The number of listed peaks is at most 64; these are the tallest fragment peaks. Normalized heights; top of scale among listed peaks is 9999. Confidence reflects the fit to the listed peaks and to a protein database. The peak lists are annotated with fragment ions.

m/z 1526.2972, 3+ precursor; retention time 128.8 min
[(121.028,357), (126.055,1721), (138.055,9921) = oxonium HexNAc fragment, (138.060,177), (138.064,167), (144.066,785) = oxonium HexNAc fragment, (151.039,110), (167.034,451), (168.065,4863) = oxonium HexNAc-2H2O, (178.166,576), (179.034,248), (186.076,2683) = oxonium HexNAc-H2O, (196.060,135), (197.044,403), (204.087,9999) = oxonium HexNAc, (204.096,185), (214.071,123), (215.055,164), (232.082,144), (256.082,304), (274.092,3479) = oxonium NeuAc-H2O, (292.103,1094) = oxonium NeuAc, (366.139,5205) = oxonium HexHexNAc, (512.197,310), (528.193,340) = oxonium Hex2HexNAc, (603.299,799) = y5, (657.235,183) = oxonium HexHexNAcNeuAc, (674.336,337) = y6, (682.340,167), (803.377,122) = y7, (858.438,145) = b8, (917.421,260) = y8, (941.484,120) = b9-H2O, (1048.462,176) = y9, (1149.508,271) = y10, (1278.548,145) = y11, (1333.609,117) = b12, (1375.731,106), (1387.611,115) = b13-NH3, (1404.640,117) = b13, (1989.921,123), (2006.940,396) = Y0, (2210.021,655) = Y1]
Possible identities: {"AVISMLNETMNEAPEETK plus an N-glycan near 2570 Da; its composition is open": "90%"}
Neutral mass: 4575.870 Da

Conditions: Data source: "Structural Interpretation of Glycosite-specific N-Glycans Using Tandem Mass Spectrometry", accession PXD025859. The study develops StrucGP, an algorithm for interpreting site-specific N-glycan structures on intact glycopeptides from tandem mass spectra. Intact glycopeptides from mouse brain, Drosophila cells and a mixture of four standard glycoproteins were analysed, using different combinations of desalting and enrichment columns and exoglycosidase digestions (sialidase, fucosidase, hexosaminidase, galactosidase) to validate the structure assignments. The digestion used trypsin. Run on Orbitrap Fusion Lumos, fragmented with HCD.